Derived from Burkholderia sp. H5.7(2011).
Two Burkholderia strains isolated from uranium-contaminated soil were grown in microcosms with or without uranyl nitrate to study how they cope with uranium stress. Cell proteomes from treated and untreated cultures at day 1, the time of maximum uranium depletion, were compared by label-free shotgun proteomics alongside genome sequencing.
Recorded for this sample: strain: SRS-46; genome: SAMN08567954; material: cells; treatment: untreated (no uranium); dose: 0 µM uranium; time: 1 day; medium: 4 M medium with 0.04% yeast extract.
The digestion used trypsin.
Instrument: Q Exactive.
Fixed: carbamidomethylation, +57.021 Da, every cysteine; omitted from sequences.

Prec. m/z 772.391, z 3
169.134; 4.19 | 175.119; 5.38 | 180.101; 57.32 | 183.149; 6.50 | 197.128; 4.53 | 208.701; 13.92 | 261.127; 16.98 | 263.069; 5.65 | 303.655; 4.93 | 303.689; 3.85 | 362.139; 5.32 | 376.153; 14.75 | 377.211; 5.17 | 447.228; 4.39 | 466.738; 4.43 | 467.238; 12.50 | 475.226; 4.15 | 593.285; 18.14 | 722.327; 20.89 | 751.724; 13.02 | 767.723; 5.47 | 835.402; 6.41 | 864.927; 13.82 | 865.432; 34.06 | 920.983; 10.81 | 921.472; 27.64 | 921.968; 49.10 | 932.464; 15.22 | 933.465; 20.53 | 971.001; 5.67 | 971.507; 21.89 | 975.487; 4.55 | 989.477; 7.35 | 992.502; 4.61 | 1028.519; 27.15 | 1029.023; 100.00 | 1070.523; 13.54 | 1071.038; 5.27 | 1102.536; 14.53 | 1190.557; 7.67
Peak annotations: 175.119 y1+, 197.128 b2-CH4SO+, 261.127 b2+, 362.139 internal-M(+15.99)DV, 376.153 b3+, 377.211 y3+, 447.228 a4+, 466.738 y8++, 475.226 b4+, 593.285 y5+, 722.327 y6+, 835.402 y7+, 920.983 y17++, 932.464 y8+, 989.477 y9+, 1071.038 b20++
Likeliest peptide: IM(+15.99)DVLGRPIDEAGPIESETTR (very high, 99%)
Mods: oxidation on M2; Share of listed intensity explained: 24%; Bonds covered: 10 of 20; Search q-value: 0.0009; Measured neutral mass: 2314.151 Da